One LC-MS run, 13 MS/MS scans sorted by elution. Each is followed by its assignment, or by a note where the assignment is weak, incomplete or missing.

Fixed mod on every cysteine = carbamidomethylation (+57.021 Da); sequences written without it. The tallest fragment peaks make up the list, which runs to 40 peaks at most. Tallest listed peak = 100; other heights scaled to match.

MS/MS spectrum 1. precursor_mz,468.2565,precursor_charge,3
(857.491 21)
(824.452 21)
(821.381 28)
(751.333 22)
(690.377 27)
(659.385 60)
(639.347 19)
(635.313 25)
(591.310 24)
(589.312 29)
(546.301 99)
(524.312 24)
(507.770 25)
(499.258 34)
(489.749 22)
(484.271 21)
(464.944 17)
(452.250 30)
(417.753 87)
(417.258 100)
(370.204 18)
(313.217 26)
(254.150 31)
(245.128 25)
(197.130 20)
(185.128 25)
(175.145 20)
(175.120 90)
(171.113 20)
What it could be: no reliable match

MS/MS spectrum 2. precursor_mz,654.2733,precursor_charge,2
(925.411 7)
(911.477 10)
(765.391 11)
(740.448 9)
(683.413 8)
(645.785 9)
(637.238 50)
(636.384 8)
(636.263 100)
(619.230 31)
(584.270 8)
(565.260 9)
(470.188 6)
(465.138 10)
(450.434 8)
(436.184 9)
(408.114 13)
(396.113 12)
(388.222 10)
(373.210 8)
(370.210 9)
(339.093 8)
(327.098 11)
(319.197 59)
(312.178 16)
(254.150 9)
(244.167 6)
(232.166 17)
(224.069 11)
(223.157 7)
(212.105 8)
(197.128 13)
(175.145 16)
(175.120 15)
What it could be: no peptide assigned

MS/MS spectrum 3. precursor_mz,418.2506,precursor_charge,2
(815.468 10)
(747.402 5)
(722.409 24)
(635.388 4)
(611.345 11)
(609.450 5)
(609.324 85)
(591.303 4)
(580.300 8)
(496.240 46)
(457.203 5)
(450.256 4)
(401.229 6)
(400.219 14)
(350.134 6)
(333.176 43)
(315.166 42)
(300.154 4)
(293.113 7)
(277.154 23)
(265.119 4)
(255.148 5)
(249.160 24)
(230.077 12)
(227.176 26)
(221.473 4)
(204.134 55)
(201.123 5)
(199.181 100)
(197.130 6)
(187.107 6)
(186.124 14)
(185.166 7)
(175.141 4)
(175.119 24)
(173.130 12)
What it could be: {"IILYEGK": "95%"}
Elemental formula: C40H66N8O11
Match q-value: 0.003
From protein: Gamma-crystallin N (CRYGN, M3YC57)
Labelled peaks: y(2) at 204.134, y(3) at 333.176, y(4) at 496.240, y(5) at 609.324, y(6) at 722.409, b(2) at 227.176, y(2)-H2O at 186.124, y(2)-NH3 at 187.107, y(3)-H2O at 315.166, a(2) at 199.181, internal LY-CO at 249.160, internal YE-CO at 265.119, internal LY at 277.154, internal YE at 293.113, internal YEG at 350.134

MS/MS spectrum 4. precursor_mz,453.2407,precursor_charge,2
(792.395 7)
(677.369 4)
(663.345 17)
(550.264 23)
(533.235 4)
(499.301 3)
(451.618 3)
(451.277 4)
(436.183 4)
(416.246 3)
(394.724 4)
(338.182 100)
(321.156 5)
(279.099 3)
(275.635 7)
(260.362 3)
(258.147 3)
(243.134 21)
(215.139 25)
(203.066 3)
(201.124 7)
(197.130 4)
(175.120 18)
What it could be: {"LELPDYR": "95%"}
Elemental formula: C41H64N10O13
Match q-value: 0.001
Labelled peaks: y(1) at 175.120, y(2) at 338.182, y(4) at 550.264, y(4)²⁺ at 275.635, y(5) at 663.345, y(6) at 792.395, b(2) at 243.134, y(2)-NH3 at 321.156, y(3)-NH3 at 436.183, y(4)-NH3 at 533.235, a(2) at 215.139, internal DY at 279.099

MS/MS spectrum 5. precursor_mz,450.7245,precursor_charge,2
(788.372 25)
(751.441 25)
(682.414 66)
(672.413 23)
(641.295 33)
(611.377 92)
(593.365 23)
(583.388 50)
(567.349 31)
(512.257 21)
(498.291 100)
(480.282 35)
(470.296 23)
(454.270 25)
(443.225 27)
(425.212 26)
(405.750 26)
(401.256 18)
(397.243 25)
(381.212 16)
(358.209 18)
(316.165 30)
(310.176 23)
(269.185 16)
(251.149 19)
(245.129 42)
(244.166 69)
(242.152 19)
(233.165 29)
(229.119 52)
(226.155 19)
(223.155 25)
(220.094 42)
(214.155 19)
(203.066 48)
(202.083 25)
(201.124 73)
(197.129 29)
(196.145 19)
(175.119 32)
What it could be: unknown

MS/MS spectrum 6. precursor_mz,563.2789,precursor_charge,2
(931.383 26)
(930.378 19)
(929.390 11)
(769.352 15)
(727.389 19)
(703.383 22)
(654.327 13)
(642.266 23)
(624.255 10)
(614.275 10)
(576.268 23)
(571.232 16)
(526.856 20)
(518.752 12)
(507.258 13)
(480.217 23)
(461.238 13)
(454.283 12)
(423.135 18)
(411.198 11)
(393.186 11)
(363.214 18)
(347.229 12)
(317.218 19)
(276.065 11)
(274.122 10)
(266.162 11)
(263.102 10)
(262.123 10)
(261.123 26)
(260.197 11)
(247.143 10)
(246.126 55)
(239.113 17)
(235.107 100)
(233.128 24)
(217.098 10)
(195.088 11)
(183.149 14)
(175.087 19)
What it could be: none found
Part of the spectrum fits: HTATCALCDFCSLK, 3+, precursor 561.91. Ions: b(2) at 239.113, y(2) at 260.197, y(3) at 347.229, b(4) at 411.198, y(4) at 507.258, b(5) at 571.232, b(6) at 642.266, y(5) at 654.327, y(6) at 769.352, y(7) at 929.390

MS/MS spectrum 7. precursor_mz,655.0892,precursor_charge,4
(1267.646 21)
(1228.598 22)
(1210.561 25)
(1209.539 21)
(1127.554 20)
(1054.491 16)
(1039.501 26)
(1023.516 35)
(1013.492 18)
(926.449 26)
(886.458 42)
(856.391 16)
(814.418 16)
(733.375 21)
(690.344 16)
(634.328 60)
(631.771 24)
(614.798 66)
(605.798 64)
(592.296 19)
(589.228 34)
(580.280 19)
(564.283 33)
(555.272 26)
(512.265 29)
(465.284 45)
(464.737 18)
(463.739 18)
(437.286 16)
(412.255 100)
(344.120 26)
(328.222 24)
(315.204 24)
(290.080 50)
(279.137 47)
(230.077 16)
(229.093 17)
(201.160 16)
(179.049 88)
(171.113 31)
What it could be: {"IGSNALHM[+15.9949]AQLPTPFHSTSQAPPAK": "90%"}
Elemental formula: C115H181N33O35S
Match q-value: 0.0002
Labelled peaks: y(3) at 315.204, y(4) at 412.255, y(9) at 886.458, y(10) at 1023.516, y(10)²⁺ at 512.265, y(12) at 1267.646, y(12)²⁺ at 634.328, y(14)²⁺ at 733.375, b(2) at 171.113, b(10) at 1039.501

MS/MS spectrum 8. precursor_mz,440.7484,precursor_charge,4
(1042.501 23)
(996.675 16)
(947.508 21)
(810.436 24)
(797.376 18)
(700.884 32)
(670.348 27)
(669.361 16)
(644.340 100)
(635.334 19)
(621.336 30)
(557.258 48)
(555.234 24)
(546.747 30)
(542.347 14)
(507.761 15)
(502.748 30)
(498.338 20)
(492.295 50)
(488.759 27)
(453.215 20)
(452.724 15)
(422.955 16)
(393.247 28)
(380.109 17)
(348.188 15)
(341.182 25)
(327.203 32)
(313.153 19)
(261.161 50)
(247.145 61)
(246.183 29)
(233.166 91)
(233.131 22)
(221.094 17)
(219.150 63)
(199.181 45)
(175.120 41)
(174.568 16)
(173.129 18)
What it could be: {"VFLLPDKHSGSSVFVK": "90%"}
Elemental formula: C83H130N20O22
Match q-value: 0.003
Labelled peaks: y(2) at 246.183, y(3) at 393.247, y(8) at 810.436, y(9) at 947.508, y(12)²⁺ at 644.340, y(13)²⁺ at 700.884, b(2) at 247.145, y(12)-H2O²⁺ at 635.334, a(2) at 219.150, internal PDK at 341.182

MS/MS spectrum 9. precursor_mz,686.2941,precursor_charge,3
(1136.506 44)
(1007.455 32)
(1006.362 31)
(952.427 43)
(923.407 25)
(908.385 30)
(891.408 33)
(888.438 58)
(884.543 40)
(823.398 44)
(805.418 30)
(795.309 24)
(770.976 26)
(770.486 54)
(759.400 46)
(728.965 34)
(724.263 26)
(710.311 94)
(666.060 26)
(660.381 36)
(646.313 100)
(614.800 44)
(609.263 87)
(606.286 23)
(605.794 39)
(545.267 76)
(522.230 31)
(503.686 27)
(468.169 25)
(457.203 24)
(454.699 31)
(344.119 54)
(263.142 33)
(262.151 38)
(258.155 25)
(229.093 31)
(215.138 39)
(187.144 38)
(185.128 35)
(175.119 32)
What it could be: {"IAS[+79.9663]EMAHDAVELTSAEM[+15.9949]R": "99%"}
Elemental formula: C80H134N23O34PS2
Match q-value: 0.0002
From protein: A-kinase anchor protein 4 (AKAP4, A0A8U0MUB6)
Labelled peaks: y(1) at 175.119, y(4) at 522.230, y(5) at 609.263, y(6) at 710.311, y(7) at 823.398, y(8) at 952.427, b(2) at 185.128, b(8)²⁺ at 468.169, b(9) at 1006.362, b(9)²⁺ at 503.686, y(2)-CH4SO at 258.155, y(5)-CH4SO at 545.267, y(6)-CH4SO at 646.313, y(7)-CH4SO at 759.400, y(8)-CH4SO at 888.438, y(17)-H3PO4²⁺ at 923.407, b(9)-H3PO4 at 908.385, b(9)-H3PO4²⁺ at 454.699, b(10)-H3PO4 at 1007.455, b(11)-H3PO4 at 1136.506

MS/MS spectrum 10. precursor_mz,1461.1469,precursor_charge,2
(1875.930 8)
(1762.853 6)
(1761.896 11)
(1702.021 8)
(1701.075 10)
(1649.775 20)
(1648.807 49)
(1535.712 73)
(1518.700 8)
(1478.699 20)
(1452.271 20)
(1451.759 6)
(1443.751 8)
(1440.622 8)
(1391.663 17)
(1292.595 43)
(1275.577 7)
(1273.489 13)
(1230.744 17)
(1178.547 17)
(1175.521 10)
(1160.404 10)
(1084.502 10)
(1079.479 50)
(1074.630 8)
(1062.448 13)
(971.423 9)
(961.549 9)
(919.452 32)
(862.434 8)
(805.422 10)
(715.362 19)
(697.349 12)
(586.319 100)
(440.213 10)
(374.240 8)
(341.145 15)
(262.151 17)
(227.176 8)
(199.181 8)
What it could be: {"ILAS[+79.9663]SCCSSNILGSVNVCGFEPDQVK": "40%", "ILASS[+79.9663]CCSSNILGSVNVCGFEPDQVK": "30%", "ILASSCCS[+79.9663]SNILGSVNVCGFEPDQVK": "15%", "ILASSCCSS[+79.9663]NILGSVNVCGFEPDQVK": "15%"}
From protein: Outer dense fiber protein 1 (ODF1, M3YUL5)
Labelled peaks under the best match: y(3) at 374.240, y(5) at 586.319, y(6) at 715.362, y(7) at 862.434, y(8) at 919.452, y(9) at 1079.479, y(10) at 1178.547, y(11) at 1292.595, y(12) at 1391.663, y(13) at 1478.699, y(14) at 1535.712, y(15) at 1648.807, y(16) at 1761.896, y(17) at 1875.930, b(2) at 227.176, b(10) at 1160.404, b(11) at 1273.489, y(6)-H2O at 697.349, y(11)-NH3 at 1275.577, y(14)-NH3 at 1518.700, b(10)-H3PO4 at 1062.448, b(11)-H3PO4 at 1175.521, a(2) at 199.181, internal PDQ at 341.145, internal PDQV at 440.213

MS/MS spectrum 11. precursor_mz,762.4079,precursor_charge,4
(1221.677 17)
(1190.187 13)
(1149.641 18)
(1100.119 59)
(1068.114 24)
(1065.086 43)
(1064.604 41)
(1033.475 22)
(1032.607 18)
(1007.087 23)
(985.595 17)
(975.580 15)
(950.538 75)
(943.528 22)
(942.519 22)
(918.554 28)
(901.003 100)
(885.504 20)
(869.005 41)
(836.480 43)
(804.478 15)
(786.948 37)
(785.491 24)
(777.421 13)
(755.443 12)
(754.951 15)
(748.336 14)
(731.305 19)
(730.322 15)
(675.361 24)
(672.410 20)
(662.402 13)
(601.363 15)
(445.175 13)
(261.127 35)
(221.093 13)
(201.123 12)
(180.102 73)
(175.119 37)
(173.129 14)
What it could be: unidentified

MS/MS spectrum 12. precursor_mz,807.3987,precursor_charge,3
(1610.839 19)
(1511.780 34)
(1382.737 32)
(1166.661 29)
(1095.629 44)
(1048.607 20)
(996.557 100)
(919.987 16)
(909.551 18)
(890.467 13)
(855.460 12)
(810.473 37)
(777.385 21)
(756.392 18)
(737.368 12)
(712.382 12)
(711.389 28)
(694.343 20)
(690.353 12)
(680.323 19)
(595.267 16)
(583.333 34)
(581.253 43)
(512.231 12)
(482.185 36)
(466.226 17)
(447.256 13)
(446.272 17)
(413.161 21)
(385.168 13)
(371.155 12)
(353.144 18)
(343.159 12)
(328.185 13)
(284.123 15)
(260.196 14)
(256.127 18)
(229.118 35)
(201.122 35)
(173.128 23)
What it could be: {"ISS[+79.9663]DVEVVESEAVSVVQHWLK": "90%", "IS[+79.9663]SDVEVVESEAVSVVQHWLK": "5%"}
Elemental formula: C104H167N26O38P
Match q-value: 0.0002
From protein: Spermatogenesis-associated protein 19, mitochondrial (SPATA19, A0A8U0V3R2)
Labelled peaks under the best match: y(2) at 260.196, y(3) at 446.272, y(4) at 583.333, y(5) at 711.389, y(8) at 996.557, y(9) at 1095.629, y(10) at 1166.661, y(12) at 1382.737, y(13) at 1511.780, y(13)²⁺ at 756.392, y(14) at 1610.839, y(15)²⁺ at 855.460, y(16)²⁺ at 919.987, b(2) at 201.122, b(4)-H3PO4 at 385.168, a(2) at 173.128, internal VE at 229.118, internal VEV at 328.185

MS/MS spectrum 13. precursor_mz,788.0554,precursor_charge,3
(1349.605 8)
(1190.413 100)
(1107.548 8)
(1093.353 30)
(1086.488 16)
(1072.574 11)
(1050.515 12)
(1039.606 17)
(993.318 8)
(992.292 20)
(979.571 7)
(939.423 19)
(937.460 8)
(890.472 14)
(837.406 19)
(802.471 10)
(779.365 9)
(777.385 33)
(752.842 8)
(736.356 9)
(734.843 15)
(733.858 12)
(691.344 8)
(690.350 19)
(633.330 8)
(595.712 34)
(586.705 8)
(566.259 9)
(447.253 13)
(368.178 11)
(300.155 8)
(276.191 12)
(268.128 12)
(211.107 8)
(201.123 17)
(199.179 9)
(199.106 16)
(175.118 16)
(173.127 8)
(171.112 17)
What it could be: {"DHVDVLMEFLLNVTTSPEFR": "90%"}
Elemental formula: C106H164N26O33S
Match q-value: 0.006
Labelled peaks: y(1) at 175.118, y(6) at 736.356, y(7) at 837.406, y(9) at 1050.515, b(5) at 566.259, b(8) at 939.423, b(9) at 1086.488

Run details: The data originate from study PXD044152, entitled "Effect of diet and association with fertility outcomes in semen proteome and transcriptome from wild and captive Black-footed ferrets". Species sampled: Mustela nigripes. Sample conditions: material: semen (pooled by diet group); method: C18 nanoLC 60 min, Orbitrap Exploris 480, data-dependent acquisition. The digesting enzyme was trypsin.